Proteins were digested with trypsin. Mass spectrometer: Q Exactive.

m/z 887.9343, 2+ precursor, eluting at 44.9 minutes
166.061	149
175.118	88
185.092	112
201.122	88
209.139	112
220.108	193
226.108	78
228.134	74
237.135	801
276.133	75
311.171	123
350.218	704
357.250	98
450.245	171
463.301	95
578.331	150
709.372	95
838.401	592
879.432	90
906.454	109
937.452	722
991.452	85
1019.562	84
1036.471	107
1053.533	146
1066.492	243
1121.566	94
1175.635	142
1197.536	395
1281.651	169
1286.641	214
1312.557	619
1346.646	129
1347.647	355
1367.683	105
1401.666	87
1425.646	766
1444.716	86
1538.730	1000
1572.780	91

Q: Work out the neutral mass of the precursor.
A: 1773.854 Da, where the mass equals 2 times (m/z − 1.00728).

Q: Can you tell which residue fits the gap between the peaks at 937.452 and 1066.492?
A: The step is 129.040; glutamate (E) has residue mass 129.043 and matches it.

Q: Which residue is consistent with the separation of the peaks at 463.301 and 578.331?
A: Gap: 115.030 | Match: aspartate (D) | Residue mass: 115.027

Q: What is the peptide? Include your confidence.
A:
1. VHLLDMEPFQDAFGR 0.99

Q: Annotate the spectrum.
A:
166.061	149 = unassigned
175.118	88 = y(1)
185.092	112 = unassigned
201.122	88 = unassigned
209.139	112 = a(2)
220.108	193 = unassigned
226.108	78 = unassigned
228.134	74 = unassigned
237.135	801 = b(2)
276.133	75 = FQ internal
311.171	123 = unassigned
350.218	704 = b(3)
357.250	98 = unassigned
450.245	171 = y(4)
463.301	95 = b(4)
578.331	150 = b(5)
709.372	95 = b(6)
838.401	592 = unassigned
879.432	90 = unassigned
906.454	109 = unassigned
937.452	722 = y(8)
991.452	85 = unassigned
1019.562	84 = unassigned
1036.471	107 = unassigned
1053.533	146 = unassigned
1066.492	243 = y(9)
1121.566	94 = unassigned
1175.635	142 = unassigned
1197.536	395 = y(10)
1281.651	169 = unassigned
1286.641	214 = unassigned
1312.557	619 = y(11)
1346.646	129 = unassigned
1347.647	355 = unassigned
1367.683	105 = unassigned
1401.666	87 = unassigned
1425.646	766 = y(12)
1444.716	86 = unassigned
1538.730	1000 = y(13)
1572.780	91 = unassigned

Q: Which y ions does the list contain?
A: y1, y4, y8, y9, y10, y11, y12 and y13.

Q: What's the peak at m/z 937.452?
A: That peak, m/z 937.452, is y(8): the last 8 residues (PFQDAFGR), charge 1+.